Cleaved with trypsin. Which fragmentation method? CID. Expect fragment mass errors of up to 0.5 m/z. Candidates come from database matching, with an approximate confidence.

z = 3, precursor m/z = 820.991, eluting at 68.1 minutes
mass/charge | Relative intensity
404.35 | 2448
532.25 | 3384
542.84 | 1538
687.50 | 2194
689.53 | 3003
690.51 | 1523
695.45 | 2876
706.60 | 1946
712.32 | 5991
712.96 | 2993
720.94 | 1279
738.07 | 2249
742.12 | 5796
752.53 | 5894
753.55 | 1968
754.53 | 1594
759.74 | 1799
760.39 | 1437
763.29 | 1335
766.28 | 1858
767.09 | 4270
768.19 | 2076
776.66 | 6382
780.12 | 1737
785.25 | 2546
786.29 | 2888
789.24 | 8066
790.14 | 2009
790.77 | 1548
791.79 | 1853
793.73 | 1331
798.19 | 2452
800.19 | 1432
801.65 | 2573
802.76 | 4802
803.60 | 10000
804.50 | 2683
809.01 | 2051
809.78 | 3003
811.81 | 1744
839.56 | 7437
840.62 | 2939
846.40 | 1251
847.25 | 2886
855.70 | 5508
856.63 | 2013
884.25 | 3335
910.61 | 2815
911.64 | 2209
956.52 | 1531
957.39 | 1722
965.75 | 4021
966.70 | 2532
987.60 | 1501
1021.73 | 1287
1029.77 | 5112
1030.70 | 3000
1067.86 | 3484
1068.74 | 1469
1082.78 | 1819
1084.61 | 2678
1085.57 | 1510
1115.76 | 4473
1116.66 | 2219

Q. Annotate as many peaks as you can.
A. 404.35 is y4, 687.50 is y12²⁺, 689.53 is b12²⁺, 695.45 is y6, 738.07 is y13²⁺, 752.53 is y7, 753.55 is y7 isotope, 776.66 is b13²⁺, 839.56 is y8, 840.62 is y8 isotope, 855.70 is b15²⁺, 884.25 is b16²⁺, 910.61 is y9, 956.52 is b17-H2O²⁺, 965.75 is b17²⁺, 987.60 is b9, 1029.77 is b18²⁺, 1082.78 is y20²⁺, 1084.61 is y10, 1085.57 is y10 isotope, 1115.76 is b20²⁺

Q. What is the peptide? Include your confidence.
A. {"C(+57.02)HPGTGVDYTC(+57.02)EC(+71.04)ASGYQGDGR": "fairly high"}

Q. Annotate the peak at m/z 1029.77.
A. Ion: b18²⁺. m/z: 1029.77. Corresponds to the first 18 residues (CHPGTGVDYTCECASGYQ), charge 2+.

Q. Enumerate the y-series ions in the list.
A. y4, y6, y7, y8, y9, y10, y12, y13 and y20.

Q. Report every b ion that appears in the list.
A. b9, b12, b13, b15, b16, b17, b18 and b20.

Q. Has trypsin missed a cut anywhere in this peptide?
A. Missed sites: 0.